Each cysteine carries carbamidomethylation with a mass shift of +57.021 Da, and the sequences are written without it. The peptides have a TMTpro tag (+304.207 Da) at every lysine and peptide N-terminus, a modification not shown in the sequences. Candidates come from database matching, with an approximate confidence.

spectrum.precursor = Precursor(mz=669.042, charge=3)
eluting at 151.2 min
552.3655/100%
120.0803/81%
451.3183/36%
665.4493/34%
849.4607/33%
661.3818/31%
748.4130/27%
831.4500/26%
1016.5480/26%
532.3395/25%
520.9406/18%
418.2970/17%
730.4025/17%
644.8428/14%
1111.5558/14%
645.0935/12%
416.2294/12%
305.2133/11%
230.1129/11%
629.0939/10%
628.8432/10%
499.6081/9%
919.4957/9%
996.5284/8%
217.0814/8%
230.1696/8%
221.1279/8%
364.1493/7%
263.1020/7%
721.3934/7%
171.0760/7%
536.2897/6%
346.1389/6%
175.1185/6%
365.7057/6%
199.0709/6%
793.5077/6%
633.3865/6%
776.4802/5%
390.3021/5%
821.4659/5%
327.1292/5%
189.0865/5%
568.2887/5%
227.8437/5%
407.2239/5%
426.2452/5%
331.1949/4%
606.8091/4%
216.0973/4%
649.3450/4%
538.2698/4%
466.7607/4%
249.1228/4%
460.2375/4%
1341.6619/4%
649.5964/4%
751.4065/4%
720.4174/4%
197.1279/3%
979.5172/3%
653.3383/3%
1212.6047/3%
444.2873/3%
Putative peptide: LNESTFDTQITK
Match confidence: 99%
Matched intensity: 71%
Bond coverage: 11 of 11
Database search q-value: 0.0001
Protein's organism: Homo sapiens
Residues whose order the peaks leave open: none
Peak labels: 451.3183 y1 | 552.3655 y2 | 665.4493 y3 | 793.5077 y4 | 418.2970 b1 | 532.3395 b2 | 661.3818 b3 | 748.4130 b4 | 849.4607 b5 | 996.5284 b6 | 1111.5558 b7 | 1212.6047 b8 | 776.4802 y4-NH3 | 730.4025 b4-H2O | 831.4500 b5-H2O | 390.3021 a1 | 633.3865 a3 | 720.4174 a4 | 821.4659 a5 | 171.0760 internal ST-H2O | 189.0865 internal ST | 199.0709 internal ES-H2O | 217.0814 internal ES | 221.1279 internal TF-CO | 230.1129 internal TQ | 249.1228 internal TF | 263.1020 internal FD | 346.1389 internal TFD-H2O | 364.1493 internal TFD | 120.0803 immonium F | 305.2133 whole tag

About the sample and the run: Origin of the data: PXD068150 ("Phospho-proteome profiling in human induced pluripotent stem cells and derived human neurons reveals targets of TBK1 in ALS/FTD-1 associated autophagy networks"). The biological material was derived from Homo sapiens. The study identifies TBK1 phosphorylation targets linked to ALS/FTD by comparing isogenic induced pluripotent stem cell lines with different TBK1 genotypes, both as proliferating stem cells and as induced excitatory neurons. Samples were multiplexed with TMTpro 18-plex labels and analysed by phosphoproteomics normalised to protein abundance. Conditions of this sample: method: TMTpro 18-plex, Orbitrap HCD MS2. Digestion: trypsin. MS/MS fragmentation: HCD.